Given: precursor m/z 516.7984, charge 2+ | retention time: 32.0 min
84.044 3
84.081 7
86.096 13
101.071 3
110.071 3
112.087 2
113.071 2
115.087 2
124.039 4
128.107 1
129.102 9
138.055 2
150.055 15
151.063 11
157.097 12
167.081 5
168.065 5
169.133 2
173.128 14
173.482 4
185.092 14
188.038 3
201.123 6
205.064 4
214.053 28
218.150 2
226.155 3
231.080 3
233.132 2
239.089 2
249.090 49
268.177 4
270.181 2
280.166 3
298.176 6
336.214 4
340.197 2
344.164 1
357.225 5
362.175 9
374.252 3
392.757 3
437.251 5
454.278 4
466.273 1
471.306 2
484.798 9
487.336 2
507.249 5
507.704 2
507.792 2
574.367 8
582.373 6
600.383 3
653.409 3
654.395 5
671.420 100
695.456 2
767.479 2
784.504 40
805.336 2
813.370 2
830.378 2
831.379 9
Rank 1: TM(+15.99)LPSIRKA (0.99)
Calculated mass: 1031.5798 Da; Precursor mass error: +2.4 ppm; Cleavages seen: 7 of 8; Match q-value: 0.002; From protein: E3 ubiquitin-protein ligase HECTD1 (HECTD1, Q9ULT8)
Ions assigned:
84.044 3 ?
84.081 7 immonium K-NH3
86.096 13 immonium L/I
101.071 3 ?
110.071 3 ?
112.087 2 immonium R-NH3
113.071 2 ?
115.087 2 ?
124.039 4 ?
128.107 1 ?
129.102 9 ?
138.055 2 ?
150.055 15 ?
151.063 11 ?
157.097 12 ?
167.081 5 ?
168.065 5 ?
169.133 2 ?
173.128 14 ?
173.482 4 ?
185.092 14 b2-CH4SO
188.038 3 ?
201.123 6 y2-NH3
205.064 4 ?
214.053 28 ?
218.150 2 y2
226.155 3 ?
231.080 3 b2-H2O
233.132 2 ?
239.089 2 ?
249.090 49 b2
268.177 4 ?
270.181 2 ?
280.166 3 ?
298.176 6 b3-CH4SO
336.214 4 y6(2+)
340.197 2 ?
344.164 1 b3-H2O
357.225 5 y3-NH3
362.175 9 b3
374.252 3 y3
392.757 3 y7(2+)
437.251 5 ?
454.278 4 int(PSIR)
466.273 1 y8(2+)
471.306 2 ?
484.798 9 precursor-CH4SO(2+)
487.336 2 y4
507.249 5 ?
507.704 2 ?
507.792 2 precursor-H2O(2+)
574.367 8 y5
582.373 6 int(PSIRK)
600.383 3 ?
653.409 3 y6-H2O
654.395 5 y6-NH3
671.420 100 y6
695.456 2 ?
767.479 2 y7-NH3
784.504 40 y7
805.336 2 ?
813.370 2 ?
830.378 2 ?
831.379 9 ?

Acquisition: The biological material was derived from Homo sapiens. Sample details: run type: fraction series; strain: SK-N-MC expressing HLA-A*02:01; material: cells; health: Ewing sarcoma; treatment: interferon gamma; dose: 100 IU/mL; time: 24 h; extract: HLA class I peptides (bb7.2 immunoprecipitation); fraction: 6. Prep note: protease digestion skipped. Precursors were fragmented using HCD; instrument: Orbitrap Fusion.